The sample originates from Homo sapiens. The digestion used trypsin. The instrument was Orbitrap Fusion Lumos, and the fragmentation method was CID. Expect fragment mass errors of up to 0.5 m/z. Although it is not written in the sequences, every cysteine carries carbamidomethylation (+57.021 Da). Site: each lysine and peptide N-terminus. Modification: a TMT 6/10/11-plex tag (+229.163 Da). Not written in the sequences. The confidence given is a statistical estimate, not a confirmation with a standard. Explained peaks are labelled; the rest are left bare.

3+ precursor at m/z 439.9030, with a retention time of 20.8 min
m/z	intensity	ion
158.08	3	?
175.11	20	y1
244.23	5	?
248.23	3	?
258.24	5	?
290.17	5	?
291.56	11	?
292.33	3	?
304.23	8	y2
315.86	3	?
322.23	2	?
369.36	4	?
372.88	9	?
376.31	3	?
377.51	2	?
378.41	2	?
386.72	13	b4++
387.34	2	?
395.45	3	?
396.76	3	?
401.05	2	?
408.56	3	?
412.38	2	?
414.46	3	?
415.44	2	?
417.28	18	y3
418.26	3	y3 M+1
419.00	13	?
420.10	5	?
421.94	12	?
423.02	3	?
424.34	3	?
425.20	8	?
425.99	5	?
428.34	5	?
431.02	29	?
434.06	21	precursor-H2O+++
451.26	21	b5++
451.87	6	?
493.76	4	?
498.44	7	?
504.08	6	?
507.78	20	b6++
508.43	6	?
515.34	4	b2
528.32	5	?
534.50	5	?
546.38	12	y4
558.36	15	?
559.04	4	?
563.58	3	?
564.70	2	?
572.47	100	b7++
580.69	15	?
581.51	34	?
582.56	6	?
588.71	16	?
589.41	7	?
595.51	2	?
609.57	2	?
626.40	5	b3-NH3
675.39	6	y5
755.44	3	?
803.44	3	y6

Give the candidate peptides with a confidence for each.
1) REQEELER [98%]

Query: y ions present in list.
y1, y2, y3, y4, y5 and y6.

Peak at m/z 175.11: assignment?
Ion: y1. m/z: 175.11. Corresponds to the last residue (R), charge 1+.